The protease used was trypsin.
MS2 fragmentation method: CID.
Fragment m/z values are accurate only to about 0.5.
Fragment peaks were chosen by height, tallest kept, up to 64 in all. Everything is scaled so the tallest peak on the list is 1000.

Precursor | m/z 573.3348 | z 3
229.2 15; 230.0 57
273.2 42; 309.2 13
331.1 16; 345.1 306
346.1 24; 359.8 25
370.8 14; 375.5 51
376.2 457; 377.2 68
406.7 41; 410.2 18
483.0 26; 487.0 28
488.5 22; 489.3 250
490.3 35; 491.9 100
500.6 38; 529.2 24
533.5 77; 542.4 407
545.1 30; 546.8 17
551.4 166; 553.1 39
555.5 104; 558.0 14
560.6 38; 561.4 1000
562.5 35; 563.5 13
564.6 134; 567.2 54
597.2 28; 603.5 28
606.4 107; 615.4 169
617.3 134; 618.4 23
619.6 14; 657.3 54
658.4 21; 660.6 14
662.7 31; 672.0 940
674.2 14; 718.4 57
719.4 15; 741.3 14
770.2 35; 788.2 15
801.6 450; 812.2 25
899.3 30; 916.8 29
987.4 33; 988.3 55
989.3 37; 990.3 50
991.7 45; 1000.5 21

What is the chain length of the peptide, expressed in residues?
Number of residues: 12.

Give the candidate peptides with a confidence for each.
- (tmt)-QNTPAASTTQLK(tmt) (99%)

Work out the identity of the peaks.
- 376.2: y1
- 377.2: y1 iso1
- 406.7: b6^2
- 489.3: y2 or y7^2
- 491.9: b8-H2O^2
- 542.4: b9-H2O^2
- 551.4: b9^2
- 564.6: y9-H2O^2 or y9-NH3^2
- 606.4: b10-H2O^2
- 615.4: b10^2
- 617.3: y3
- 618.4: y3 iso1
- 672.0: b11^2
- 718.4: y4
- 719.4: y4 iso1
- 899.3: b7
- 1000.5: b8

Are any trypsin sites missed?
It has none.

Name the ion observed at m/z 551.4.
m/z: 551.4 | Ion: b9^2 | Description: the first 9 residues (QNTPAASTT), charge 2+

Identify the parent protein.
Coiled-coil and C2 domain-containing protein 1A (Cc2d1a, Q8K1A6, Mus musculus), residues 446 to 457.